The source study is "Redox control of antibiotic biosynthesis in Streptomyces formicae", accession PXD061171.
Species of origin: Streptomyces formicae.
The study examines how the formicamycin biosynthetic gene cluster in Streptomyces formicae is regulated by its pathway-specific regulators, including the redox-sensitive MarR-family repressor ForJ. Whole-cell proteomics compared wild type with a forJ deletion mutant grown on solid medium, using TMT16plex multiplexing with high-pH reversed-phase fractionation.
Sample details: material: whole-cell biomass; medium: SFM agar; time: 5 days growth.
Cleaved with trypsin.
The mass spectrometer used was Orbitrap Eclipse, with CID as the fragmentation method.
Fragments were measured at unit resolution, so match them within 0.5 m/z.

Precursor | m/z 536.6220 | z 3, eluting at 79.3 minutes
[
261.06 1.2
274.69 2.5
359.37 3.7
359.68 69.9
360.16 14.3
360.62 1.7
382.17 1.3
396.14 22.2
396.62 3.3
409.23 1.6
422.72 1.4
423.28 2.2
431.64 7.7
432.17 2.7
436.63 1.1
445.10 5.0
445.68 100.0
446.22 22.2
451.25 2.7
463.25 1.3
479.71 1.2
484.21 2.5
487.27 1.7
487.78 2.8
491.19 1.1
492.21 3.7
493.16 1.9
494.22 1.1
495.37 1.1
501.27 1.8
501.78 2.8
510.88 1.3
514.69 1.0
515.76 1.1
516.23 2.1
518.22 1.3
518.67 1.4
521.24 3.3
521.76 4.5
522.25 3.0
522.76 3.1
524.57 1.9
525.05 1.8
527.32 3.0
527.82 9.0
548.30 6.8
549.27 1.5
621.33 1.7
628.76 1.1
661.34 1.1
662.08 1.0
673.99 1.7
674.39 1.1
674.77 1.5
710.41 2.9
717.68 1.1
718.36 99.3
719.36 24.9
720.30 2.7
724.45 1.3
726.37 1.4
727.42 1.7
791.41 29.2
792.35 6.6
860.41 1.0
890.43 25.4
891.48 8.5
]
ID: [TMTpro]-WGGDAVPEGFIR (confidence 99%)
Mods: a TMTpro tag on the N-terminus; Molecular formula: C68[13C]7H111N17[15N]2O20; Precursor mass error: +0.8 ppm; Cleavages seen: 4 of 11; Residues whose order the peaks leave open: W1-G2, G3-A5, P7-E8, G9-R12
Labelled peaks:
359.68	y6++
396.14	b5++
445.68	b6++
492.21	y4
521.76	y10-H2O++
548.30	b2
549.27	b2 isotope
718.36	y6
719.36	y6 isotope
791.41	b5
792.35	b5 isotope
890.43	b6
891.48	b6 isotope